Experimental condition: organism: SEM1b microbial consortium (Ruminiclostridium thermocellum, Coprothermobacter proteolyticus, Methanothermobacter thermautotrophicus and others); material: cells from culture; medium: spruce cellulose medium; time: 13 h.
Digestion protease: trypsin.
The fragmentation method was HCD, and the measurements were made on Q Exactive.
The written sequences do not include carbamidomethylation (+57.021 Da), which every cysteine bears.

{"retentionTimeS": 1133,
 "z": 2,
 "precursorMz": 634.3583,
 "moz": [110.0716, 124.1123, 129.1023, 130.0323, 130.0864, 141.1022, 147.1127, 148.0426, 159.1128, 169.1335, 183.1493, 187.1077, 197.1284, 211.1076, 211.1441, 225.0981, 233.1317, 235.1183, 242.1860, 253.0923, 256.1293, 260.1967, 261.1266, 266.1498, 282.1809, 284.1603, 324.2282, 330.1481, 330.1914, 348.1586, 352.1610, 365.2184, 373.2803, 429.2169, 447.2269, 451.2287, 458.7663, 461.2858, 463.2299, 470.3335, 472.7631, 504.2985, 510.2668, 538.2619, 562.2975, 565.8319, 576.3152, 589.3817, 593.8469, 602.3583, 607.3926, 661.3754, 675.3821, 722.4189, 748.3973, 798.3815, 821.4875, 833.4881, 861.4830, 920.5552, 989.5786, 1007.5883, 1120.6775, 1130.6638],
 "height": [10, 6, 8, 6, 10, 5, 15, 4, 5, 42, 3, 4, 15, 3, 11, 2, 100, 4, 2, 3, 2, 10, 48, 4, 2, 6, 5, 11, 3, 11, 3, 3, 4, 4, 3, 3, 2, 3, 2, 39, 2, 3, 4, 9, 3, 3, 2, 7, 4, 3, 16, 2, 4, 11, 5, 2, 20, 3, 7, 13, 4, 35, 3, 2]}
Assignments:
- y1+, 147.11
- y2+, 260.20
- y3+, 373.28
- y4+, 470.33
- y5+, 607.39
- y6+, 722.42
- y7+, 821.49
- y8+, 920.56
- y9+, 1007.59
- y9++, 504.30
- y10+, 1120.68
- b2+, 261.13
- b3+, 348.16
- b4+, 447.23
- b7+, 798.38
- y1-H2O+, 129.10
- y1-NH3+, 130.09
- y2-H2O+, 242.19
- y9-H2O+, 989.58
- b2-CH4SO+, 197.13
- b3-CH4SO+, 284.16
- b3-H2O+, 330.15
- b4-H2O+, 429.22
- a2+, 233.13
- precursor-CH4SO++, 602.36
- internal SV-CO, 159.11
- internal PL-CO, 183.15
- internal SV, 187.11
- internal PL, 211.14
- internal DH-CO, 225.10
- internal HP, 235.12
- internal DH, 253.09
- internal PLI, 324.23
- internal VDH, 352.16
- internal VVDH, 451.23
- internal HPLI, 461.29
- internal DHPL, 463.23
- immonium H, 110.07
Suggested sequence: M[Oxidation]LSVVDHPLIK
How sure: firm
Modifications: oxidation on M1
Molecular formula: C57H98N14O16S
Calculated monoisotopic mass: 1266.7006 Da
Precursor mass error: +1.1 ppm
Explained intensity: 76%
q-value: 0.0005
Order not shown by the fragments: none